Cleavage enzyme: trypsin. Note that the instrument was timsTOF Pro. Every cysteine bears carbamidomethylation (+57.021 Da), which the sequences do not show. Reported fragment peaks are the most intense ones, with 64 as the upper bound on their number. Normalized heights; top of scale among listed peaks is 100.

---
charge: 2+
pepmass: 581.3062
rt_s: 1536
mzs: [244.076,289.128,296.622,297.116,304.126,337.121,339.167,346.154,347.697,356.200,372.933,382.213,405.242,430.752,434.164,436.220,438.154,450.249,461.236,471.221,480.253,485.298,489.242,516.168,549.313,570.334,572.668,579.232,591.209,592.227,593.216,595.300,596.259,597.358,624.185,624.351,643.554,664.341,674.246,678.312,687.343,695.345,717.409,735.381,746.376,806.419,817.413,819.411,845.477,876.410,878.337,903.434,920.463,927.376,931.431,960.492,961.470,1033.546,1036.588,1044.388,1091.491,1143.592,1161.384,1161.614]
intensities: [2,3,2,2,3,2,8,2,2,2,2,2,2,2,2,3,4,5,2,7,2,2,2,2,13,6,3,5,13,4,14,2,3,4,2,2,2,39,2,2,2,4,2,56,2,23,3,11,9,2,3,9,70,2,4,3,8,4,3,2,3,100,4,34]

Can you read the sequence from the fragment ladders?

The precursor has m/z 581.3062 and charge 2+, which gives a neutral mass of 1160.598 Da.

y series, read from the C-terminus, beginning at water plus a proton (19.018):
y(n) 450.249: +431.231 = an unread stretch
y(n) 549.313: +99.064 = V
y(n) 664.341: +115.028 = D
y(n) 735.381: +71.040 = A
y(n) 806.419: +71.038 = A
y(n) 920.463: +114.044 = N
y(n) 1033.546: +113.083 = L/I
Between the last y ion and the whole peptide (MH+): 128.06 = Q

Sequence with mass gaps: QLNAADV<gap 431.231>. Leu and Ile weigh the same, so both are written L.

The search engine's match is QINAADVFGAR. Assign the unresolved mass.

431.231 = FGAR (calculated 431.228)
The whole peptide comes to 1160.594 Da, against 1160.598 measured.

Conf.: 99%
Matched peaks: y4 = 450.249, y5 = 549.313, y6 = 664.341, y7 = 735.381, y8 = 806.419, y9 = 920.463, y10 = 1033.546, y9-NH3 = 903.434, b3-NH3 = 339.167, b5-H2O = 480.253, b7-NH3 = 695.345